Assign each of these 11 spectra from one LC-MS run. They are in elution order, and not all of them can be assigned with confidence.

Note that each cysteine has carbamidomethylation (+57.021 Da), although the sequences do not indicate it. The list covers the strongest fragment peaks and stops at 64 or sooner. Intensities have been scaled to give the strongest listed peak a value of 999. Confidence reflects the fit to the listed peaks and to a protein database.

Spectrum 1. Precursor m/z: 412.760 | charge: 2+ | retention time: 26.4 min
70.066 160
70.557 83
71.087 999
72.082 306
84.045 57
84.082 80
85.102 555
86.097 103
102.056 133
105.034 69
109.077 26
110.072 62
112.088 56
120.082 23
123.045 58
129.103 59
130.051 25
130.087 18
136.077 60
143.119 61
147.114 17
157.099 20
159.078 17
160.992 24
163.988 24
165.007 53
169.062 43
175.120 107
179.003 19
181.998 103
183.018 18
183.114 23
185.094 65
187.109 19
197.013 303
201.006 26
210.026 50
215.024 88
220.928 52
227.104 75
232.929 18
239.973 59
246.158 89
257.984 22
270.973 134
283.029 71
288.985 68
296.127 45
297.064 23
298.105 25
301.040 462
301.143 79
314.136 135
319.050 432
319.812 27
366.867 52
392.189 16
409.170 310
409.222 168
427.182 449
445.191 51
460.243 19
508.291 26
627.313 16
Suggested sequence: no peptide assigned

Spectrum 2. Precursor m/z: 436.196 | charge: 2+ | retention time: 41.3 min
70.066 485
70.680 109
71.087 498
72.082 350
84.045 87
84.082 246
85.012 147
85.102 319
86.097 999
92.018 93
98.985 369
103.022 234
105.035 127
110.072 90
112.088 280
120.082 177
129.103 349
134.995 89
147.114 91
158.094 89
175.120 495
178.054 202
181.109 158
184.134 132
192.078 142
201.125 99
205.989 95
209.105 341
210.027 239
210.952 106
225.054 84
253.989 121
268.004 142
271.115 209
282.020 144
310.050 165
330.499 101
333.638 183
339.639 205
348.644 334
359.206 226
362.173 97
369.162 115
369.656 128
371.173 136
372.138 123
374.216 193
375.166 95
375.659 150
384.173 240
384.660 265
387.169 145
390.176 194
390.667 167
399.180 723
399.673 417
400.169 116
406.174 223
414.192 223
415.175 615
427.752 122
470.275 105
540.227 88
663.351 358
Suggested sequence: unassigned

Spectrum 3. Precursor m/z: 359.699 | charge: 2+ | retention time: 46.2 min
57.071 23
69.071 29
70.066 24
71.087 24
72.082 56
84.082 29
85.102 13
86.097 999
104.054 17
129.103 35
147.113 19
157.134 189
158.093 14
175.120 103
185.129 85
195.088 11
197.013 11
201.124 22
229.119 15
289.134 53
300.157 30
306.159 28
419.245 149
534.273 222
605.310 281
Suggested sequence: LANAAMK, probability 30%; or another sequence or form, probability 70%
Peak identities:
84.082 immonium K-NH3
86.097 immonium L/I
104.054 immonium M
129.103 y1-H2O
147.113 y1
157.134 a2
185.129 b2
534.273 y5
605.310 y6

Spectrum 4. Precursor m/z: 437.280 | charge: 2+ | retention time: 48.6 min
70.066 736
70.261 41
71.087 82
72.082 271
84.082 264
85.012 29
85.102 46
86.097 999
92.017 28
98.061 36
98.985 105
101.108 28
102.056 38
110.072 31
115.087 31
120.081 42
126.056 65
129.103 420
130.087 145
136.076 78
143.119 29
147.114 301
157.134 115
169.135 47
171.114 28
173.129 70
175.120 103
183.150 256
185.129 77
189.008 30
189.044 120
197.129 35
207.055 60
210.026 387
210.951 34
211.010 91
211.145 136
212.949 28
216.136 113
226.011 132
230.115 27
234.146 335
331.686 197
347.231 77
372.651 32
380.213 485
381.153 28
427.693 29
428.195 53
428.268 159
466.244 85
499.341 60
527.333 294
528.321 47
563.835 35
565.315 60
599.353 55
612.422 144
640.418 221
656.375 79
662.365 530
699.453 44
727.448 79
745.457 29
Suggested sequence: RGTLVLSK, probability 50%; or another sequence or form, probability 50%
Peak identities:
72.082 immonium V
84.082 immonium K-NH3
86.097 immonium L/I
101.108 immonium K
129.103 y1-H2O
130.087 y1-NH3
147.114 y1
216.136 y2-H2O
234.146 y2
347.231 y3
428.268 b4
499.341 a5
527.333 b5
612.422 a6
640.418 b6
699.453 a7
727.448 b7

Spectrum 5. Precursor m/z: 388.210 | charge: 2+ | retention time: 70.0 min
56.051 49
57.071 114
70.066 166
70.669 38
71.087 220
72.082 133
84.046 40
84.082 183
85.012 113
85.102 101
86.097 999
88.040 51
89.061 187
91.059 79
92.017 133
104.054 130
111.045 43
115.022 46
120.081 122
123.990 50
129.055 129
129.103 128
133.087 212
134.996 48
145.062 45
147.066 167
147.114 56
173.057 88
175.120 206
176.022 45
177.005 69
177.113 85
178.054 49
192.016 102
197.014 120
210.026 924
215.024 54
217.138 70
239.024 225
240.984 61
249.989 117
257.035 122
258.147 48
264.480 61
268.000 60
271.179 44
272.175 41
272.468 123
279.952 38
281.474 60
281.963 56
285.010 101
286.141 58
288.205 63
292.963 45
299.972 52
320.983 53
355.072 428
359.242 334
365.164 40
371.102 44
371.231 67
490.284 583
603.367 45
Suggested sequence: DGLMALR, probability 80%; or another sequence or form, probability 20%
Peak identities:
86.097 immonium L/I
88.040 a1
104.054 immonium M
145.062 a2
173.057 b2
175.120 y1
258.147 a3
271.179 y2-NH3
286.141 b3
288.205 y2
359.242 y3
490.284 y4
603.367 y5

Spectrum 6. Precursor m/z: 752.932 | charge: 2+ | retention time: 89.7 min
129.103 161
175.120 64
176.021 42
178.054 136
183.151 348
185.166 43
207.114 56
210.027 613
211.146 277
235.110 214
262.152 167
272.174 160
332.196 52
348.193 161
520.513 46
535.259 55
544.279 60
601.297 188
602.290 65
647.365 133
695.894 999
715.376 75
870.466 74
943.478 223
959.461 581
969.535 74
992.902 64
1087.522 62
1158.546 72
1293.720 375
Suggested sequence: no confident match

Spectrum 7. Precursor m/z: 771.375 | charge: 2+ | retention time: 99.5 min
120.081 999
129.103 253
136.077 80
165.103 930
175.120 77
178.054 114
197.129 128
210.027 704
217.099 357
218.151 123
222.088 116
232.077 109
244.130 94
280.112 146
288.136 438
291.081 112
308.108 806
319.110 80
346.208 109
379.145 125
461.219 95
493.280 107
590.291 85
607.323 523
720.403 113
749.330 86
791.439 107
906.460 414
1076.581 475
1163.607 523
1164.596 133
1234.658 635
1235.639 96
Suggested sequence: FCASGLDAINFGAAK, probability 99%
Molecular formula: C68H104N18O21S | Theoretical neutral mass: 1540.7344 Da | Matched intensity: 62% | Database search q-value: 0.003
Peak identities:
120.081 immonium F
129.103 y1-H2O
218.151 y2
232.077 CA internal
280.112 a2
308.108 b2
319.110 CAS internal
346.208 y4
379.145 b3
493.280 y5
590.291 y6-NH3
607.323 y6
720.403 y7
791.439 y8
906.460 y9
1076.581 y11
1163.607 y12
1234.658 y13

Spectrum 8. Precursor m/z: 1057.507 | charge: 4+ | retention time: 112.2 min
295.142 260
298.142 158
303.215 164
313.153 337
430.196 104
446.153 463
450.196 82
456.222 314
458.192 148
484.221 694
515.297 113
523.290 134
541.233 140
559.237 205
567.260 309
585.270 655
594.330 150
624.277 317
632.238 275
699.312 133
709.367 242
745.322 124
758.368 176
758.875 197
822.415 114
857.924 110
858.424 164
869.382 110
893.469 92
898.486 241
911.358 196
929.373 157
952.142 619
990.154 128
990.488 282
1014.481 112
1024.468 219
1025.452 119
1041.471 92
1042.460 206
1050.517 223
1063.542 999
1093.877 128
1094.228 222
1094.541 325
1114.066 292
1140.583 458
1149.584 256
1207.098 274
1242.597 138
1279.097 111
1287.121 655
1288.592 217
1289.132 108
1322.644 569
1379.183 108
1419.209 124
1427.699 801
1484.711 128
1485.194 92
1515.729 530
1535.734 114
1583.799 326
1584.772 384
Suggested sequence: unassigned

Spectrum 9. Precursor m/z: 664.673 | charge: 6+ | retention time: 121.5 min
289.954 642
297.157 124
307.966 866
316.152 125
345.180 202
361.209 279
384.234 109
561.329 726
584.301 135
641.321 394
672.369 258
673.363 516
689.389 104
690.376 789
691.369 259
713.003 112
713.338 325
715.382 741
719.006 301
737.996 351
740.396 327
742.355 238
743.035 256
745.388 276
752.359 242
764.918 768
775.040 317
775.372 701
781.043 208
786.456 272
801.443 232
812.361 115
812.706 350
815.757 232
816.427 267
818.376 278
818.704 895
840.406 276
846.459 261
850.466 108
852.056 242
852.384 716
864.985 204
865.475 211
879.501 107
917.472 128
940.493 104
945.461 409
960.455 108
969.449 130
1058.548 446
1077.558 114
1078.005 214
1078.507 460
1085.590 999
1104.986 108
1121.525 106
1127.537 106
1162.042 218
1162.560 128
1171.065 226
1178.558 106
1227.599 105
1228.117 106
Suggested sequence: no confident match

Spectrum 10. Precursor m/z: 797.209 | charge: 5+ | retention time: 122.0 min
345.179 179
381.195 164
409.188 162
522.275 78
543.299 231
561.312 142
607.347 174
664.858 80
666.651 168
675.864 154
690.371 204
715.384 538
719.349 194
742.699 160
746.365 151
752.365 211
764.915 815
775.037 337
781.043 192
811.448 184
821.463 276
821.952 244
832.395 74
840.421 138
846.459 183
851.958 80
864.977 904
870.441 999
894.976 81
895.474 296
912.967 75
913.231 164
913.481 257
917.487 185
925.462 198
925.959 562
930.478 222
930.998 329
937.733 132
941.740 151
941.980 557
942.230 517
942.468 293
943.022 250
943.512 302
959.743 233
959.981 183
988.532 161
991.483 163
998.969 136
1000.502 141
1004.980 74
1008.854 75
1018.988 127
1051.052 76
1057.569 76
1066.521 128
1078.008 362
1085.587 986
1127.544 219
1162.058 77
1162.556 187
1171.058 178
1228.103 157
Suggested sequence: none found

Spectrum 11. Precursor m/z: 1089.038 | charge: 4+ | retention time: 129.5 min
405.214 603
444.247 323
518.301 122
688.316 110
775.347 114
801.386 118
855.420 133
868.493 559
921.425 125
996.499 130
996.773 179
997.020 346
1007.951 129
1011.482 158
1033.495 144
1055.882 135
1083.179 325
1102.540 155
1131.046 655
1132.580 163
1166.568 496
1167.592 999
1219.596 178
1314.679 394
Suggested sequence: no confident match

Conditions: Digestion was done with trypsin. MS used: Q Exactive.